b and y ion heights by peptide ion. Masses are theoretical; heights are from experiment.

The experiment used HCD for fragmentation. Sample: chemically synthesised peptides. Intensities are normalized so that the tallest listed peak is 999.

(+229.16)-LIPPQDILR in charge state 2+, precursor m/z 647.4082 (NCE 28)
175.119 Th / 190 = y1
288.203 Th / 20 = y2
343.254 Th / 500 = b1
401.287 Th / 430 = y3
419.743 Th / 50 = y7^2
456.338 Th / 999 = b2
516.314 Th / 10 = y4
553.391 Th / 10 = b3
741.425 Th / 20 = y6
838.478 Th / 430 = y7
893.529 Th / 110 = b6
951.562 Th / 110 = y8
1006.613 Th / 30 = b7
1119.698 Th / 30 = b8

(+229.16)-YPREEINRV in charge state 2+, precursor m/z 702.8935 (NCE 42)
274.187 Th / 140 = y2
388.230 Th / 100 = y3
393.234 Th / 999 = b1
452.740 Th / 240 = b5^2
501.314 Th / 220 = y4
506.780 Th / 180 = y8^2
566.303 Th / 170 = b7^2
630.357 Th / 300 = y5
644.354 Th / 250 = b8^2
646.387 Th / 90 = b3
759.400 Th / 180 = y6
775.430 Th / 80 = b4
904.473 Th / 220 = b5
1017.557 Th / 120 = b6

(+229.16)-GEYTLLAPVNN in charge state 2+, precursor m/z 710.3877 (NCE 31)
133.061 Th / 90 = y1
247.104 Th / 529 = y2
346.172 Th / 50 = y3
416.234 Th / 50 = b2
443.225 Th / 719 = y4
514.262 Th / 110 = y5
579.298 Th / 50 = b3
680.345 Th / 200 = b4
793.429 Th / 529 = b5
906.513 Th / 689 = b6
977.551 Th / 999 = b7
1074.603 Th / 30 = b8
1173.672 Th / 60 = b9

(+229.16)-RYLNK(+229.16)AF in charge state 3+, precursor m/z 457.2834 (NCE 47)
166.086 Th / 999 = y1
193.639 Th / 719 = b1^2
237.123 Th / 150 = y2
275.171 Th / 110 = b2^2
331.713 Th / 70 = b3^2
386.271 Th / 619 = b1
388.734 Th / 290 = b4^2
549.335 Th / 160 = b2
594.381 Th / 200 = y3
662.419 Th / 160 = b3
708.424 Th / 140 = y4
776.462 Th / 959 = b4
821.508 Th / 70 = y5

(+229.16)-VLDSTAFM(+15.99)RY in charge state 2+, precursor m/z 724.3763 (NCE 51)
182.081 Th / 40 = y1
329.239 Th / 749 = b1
338.182 Th / 120 = y2
442.323 Th / 340 = b2
557.350 Th / 999 = b3
644.382 Th / 360 = b4
745.429 Th / 250 = b5
816.466 Th / 90 = b6
963.535 Th / 10 = b7

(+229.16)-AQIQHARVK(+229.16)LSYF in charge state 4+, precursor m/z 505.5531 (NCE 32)
166.086 Th / 300 = y1
301.207 Th / 50 = b1
329.150 Th / 100 = y2
404.237 Th / 50 = b5^2
429.266 Th / 649 = b2
450.601 Th / 100 = y9^3
497.649 Th / 100 = b9^3
535.344 Th / 200 = b10^3
542.350 Th / 300 = b3
564.354 Th / 699 = b11^3
571.350 Th / 100 = y7^2
606.869 Th / 400 = y8^2
618.709 Th / 599 = b12^3
670.409 Th / 200 = b4
675.398 Th / 999 = y9^2
739.427 Th / 200 = y10^2

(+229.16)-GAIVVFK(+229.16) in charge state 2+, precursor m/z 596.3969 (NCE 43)
287.192 Th / 310 = b1
358.229 Th / 859 = b2
376.276 Th / 410 = y1
471.313 Th / 999 = b3
523.344 Th / 539 = y2
570.381 Th / 919 = b4
622.413 Th / 400 = y3
669.450 Th / 420 = b5
721.481 Th / 220 = y4
816.518 Th / 100 = b6
834.565 Th / 90 = y5
905.602 Th / 40 = y6